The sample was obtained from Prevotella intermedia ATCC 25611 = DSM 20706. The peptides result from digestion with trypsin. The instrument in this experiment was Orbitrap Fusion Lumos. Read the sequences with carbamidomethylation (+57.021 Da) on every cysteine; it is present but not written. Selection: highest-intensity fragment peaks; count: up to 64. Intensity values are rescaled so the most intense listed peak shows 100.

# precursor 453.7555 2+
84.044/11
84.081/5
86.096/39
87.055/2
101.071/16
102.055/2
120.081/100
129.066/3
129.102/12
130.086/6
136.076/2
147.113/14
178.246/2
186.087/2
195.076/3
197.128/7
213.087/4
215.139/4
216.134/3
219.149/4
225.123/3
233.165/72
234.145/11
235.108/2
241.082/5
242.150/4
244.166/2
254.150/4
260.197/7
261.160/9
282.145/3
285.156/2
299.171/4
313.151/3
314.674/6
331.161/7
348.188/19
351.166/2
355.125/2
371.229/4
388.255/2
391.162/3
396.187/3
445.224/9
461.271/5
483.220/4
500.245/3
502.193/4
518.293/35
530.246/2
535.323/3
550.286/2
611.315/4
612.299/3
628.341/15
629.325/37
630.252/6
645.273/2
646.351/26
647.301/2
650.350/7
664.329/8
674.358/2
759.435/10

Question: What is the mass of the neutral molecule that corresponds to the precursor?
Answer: By the relation M = (m/z − 1.00728) × 2, M is 905.496 Da.

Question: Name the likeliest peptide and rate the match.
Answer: {"FLQGINSK": "99%"}

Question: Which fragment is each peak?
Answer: y1 at 147.113; y2 at 234.145; y3 at 348.188; y4 at 461.271; y5 at 518.293; y6 at 646.351; y7 at 759.435; b2 at 261.160; y1-H2O at 129.102; y1-NH3 at 130.086; y2-H2O at 216.134; y3-NH3 at 331.161; y6-H2O at 628.341; y6-NH3 at 629.325; y6-H2O++ at 314.674; a2 at 233.165; QG internal at 186.087; LQ internal at 242.150; GIN internal at 285.156; LQG internal at 299.171; Q-NH3 immonium at 84.044; K-NH3 immonium at 84.081; L/I immonium at 86.096; N immonium at 87.055; Q immonium at 101.071; F immonium at 120.081

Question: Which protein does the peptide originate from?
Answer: Putative zinc-ribbon domain-containing protein (PIOMA14_I_0614, A0A0S3UHY0), residues 307 to 314; the same sequence is also encoded elsewhere (other genes: 12).

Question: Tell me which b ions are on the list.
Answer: b2.

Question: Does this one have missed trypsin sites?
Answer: No missed cleavages.

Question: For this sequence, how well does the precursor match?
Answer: Against the calculated m/z of 453.7558, the error is -0.7 ppm.